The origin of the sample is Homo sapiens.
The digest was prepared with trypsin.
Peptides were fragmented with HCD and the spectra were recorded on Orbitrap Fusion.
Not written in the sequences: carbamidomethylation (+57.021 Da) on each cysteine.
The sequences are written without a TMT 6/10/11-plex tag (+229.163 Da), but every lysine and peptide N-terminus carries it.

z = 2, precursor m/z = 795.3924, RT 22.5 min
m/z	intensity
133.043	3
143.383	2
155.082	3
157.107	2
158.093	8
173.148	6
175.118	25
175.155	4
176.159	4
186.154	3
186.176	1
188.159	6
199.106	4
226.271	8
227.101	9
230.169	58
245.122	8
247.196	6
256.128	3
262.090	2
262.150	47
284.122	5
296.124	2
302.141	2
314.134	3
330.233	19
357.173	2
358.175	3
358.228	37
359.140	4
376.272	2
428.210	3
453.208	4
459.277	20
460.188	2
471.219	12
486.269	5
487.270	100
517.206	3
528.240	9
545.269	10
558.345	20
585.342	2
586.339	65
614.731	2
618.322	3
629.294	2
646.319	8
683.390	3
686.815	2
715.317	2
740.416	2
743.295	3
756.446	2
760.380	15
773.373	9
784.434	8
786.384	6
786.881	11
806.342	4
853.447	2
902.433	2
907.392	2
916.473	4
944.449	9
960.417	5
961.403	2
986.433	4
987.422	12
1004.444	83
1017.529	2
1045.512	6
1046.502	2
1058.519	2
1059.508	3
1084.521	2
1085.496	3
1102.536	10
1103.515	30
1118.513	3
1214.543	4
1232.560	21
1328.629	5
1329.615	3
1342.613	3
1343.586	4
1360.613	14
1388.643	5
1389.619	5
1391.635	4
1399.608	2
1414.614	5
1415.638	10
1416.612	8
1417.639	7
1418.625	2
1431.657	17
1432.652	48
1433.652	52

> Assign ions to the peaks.
mz,ion
175.118,y1
262.150,y2
545.269,y5
646.319,y6
806.342,y7
907.392,y8
1004.444,y9
1103.515,y10
1232.560,y11
358.228,b1
487.270,b2
586.339,b3
683.390,b4
784.434,b5
1045.512,b7
1102.536,b8
1328.629,b10
157.107,y1-H2O
158.093,y1-NH3
245.122,y2-NH3
471.219,y4-NH3
528.240,y5-NH3
629.294,y6-NH3
986.433,y9-H2O
987.422,y9-NH3
1214.543,y11-H2O
1084.521,b8-H2O
330.233,a1
459.277,a2
558.345,a3
756.446,a5
786.384,prec-H2O++
786.881,prec-NH3++
155.082,GP internal
199.106,PT internal
227.101,PE internal
256.128,TGP internal
284.122,GPE internal
296.124,PES-H2O internal
314.134,PES internal
359.140,PTC internal
460.188,PTCT internal
517.206,PTCTG internal
133.043,imm. C(cam)
230.169,intact tag

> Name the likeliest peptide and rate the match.
QEVPTCTGPESR
Confidence in the match: high